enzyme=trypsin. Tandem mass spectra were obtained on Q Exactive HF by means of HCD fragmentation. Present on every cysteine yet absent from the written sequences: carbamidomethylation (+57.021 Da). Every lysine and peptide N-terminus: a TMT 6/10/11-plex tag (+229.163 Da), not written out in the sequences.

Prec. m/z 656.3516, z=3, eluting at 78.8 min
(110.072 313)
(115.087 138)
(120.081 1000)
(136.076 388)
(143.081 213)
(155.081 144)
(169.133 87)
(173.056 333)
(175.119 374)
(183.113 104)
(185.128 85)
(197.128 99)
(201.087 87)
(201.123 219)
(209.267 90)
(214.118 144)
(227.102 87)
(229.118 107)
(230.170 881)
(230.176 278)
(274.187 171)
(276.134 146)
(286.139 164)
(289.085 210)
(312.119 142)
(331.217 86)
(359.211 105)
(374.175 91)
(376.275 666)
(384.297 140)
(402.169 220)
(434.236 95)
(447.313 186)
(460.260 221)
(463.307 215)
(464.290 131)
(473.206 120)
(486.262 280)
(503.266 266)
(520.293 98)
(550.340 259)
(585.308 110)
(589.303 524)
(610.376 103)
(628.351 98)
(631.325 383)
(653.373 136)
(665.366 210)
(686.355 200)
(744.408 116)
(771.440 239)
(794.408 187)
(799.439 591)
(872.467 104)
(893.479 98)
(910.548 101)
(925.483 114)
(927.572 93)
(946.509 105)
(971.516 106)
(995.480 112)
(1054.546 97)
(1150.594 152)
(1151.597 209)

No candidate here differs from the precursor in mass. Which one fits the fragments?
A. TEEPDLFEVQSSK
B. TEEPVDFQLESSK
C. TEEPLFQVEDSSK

Answer: C

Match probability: 99%
Identified fragments: 376.275 is y1 | 463.307 is y2 | 550.340 is y3 | 665.366 is y4 | 794.408 is y5 | 893.479 is y6 | 503.266 is y11+++ | 331.217 is b1 | 460.260 is b2 | 589.303 is b3 | 686.355 is b4 | 799.439 is b5 | 946.509 is b6 | 1150.594 is y8-H2O | 771.440 is a5 | 120.081 is imm F | 230.170 is tag ion | 1151.597 is y8-H2O M+1